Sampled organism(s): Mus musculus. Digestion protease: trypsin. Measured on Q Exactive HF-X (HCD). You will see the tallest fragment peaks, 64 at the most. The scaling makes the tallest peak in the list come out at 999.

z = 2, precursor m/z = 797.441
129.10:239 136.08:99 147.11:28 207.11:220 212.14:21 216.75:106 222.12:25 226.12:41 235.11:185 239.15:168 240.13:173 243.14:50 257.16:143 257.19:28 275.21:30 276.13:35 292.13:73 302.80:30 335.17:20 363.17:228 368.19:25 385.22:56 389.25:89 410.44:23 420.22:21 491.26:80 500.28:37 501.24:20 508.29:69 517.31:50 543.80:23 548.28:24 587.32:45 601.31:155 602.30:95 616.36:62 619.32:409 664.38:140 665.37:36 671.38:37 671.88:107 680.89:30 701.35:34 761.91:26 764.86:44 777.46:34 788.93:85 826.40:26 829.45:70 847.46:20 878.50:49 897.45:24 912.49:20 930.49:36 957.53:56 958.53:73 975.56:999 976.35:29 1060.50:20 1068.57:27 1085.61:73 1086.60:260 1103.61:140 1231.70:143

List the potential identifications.
AYQKQPTIFQNKK [confident, 99%]

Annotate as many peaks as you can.
- 129.10: y1-H2O
- 136.08: imm Y
- 147.11: y1
- 207.11: a2
- 226.12: internal QP
- 235.11: b2
- 243.14: internal NK
- 257.16: internal QK
- 275.21: y2
- 276.13: internal FQ
- 292.13: internal YQ
- 335.17: a3
- 363.17: b3
- 385.22: internal QKQ
- 389.25: y3
- 491.26: b4
- 500.28: y4-NH3
- 517.31: y4
- 543.80: y9-NH3^2
- 548.28: internal YQKQ
- 587.32: internal PTIFQ
- 601.31: b5-H2O
- 602.30: b5-NH3
- 616.36: y10^2
- 619.32: b5
- 664.38: y5
- 671.38: y11-H2O^2
- 671.88: y11-NH3^2
- 701.35: internal PTIFQN
- 761.91: y12^2
- 777.46: y6
- 788.93: prec-NH3^2
- 878.50: y7
- 912.49: b8-H2O
- 930.49: b8
- 957.53: y8-H2O
- 958.53: y8-NH3
- 975.56: y8
- 1085.61: y9-H2O
- 1086.60: y9-NH3
- 1103.61: y9
- 1231.70: y10

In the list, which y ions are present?
y1, y2, y3, y4, y5, y6, y7, y8, y9, y10 and y12.

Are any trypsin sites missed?
The peptide has 2, after K4 and K12.

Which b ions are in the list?
b2, b3, b4, b5 and b8.